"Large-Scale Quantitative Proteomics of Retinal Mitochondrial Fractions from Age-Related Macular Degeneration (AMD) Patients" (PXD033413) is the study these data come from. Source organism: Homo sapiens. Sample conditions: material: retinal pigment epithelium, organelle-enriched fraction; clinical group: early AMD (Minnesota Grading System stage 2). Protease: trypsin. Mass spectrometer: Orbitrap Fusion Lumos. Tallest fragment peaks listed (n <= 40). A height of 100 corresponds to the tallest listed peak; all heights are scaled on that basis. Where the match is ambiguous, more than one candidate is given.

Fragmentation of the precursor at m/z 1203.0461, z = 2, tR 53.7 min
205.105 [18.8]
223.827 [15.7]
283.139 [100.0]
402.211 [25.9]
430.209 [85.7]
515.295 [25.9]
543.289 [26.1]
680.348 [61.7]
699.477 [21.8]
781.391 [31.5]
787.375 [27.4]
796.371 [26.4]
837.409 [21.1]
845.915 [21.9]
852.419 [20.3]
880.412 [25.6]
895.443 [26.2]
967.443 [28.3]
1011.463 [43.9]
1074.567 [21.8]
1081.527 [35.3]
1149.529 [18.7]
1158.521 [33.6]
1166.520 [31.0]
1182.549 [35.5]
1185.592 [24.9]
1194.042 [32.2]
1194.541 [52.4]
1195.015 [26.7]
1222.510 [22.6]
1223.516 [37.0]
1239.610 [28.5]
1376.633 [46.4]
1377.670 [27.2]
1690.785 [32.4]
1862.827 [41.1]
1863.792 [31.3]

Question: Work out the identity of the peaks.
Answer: y12 = 1166.520, y13 +G = 1223.516, y18 = 1862.827, b3 +PGQ = 283.139, b4 +F = 430.209, b5 +I = 543.289, b6 +H = 680.348, b7 +T = 781.391, b8 +N = 895.443, b9 +W = 1081.527, b10 +T = 1182.549, b11 +G = 1239.610, b12 +H = 1376.633, b15++ +GGT = 796.371, b16 +V = 1690.785, b16++ = 845.915, b22++ = 1158.521, b15-H2O++ = 787.375, b16-NH3++ = 837.409, b17-H2O++ = 880.412, b19-H2O++ = 967.443, b20-NH3++ = 1011.463, b22-H2O++ = 1149.529, a4 = 402.211, a5 = 515.295, p-H2O++ = 1194.042, p-NH3++ = 1194.541

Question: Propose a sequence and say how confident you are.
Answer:
1) PGQFIHTNWTGHGGTVSSSSYNA [99%]

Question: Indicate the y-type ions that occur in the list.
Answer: y12, y13 and y18.

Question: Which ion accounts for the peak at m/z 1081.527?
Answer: m/z 1081.527 is assigned as b9, that is, the first 9 residues (PGQFIHTNW), charge 1+.